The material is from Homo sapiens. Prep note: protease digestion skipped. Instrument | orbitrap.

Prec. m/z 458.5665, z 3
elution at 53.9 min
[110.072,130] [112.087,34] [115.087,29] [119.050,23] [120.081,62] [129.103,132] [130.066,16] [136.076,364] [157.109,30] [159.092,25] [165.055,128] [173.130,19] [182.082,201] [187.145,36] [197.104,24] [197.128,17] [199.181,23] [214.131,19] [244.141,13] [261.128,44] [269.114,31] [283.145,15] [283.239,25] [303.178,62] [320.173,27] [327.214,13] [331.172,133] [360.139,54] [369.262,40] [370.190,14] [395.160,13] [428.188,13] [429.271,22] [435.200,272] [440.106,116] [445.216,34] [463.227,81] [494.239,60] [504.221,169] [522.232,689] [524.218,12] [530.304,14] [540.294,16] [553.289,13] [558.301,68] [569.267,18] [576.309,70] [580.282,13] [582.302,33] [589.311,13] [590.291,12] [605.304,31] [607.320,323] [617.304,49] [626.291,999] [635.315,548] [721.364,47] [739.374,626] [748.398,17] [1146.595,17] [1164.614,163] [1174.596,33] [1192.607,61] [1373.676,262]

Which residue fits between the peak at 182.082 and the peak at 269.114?
Measured gap 87.032 versus residue mass 87.032: a match to serine (S).

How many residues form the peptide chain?
Residue count: 12.

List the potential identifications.
RYDSLLGRSGSY 0.99

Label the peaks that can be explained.
112.087	R-17 immonium
136.076	Y immonium
182.082	y1
214.131	internal GR
244.141	internal RS
269.114	y2
320.173	b2
327.214	internal LGR
370.190	y7^2
395.160	y4-18
435.200	b3
494.239	a4
504.221	b4-18
522.232	b4
553.289	b10^2
569.267	y5
607.320	a5
617.304	b5-18
626.291	y6
635.315	b5
721.364	y7-18
739.374	y7
748.398	b6
1164.614	a11
1174.596	b11-18
1192.607	b11
1373.676	precursor

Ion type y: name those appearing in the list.
y1, y2, y5, y6 and y7.

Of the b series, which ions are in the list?
b2, b3, b4, b5, b6, b10 and b11.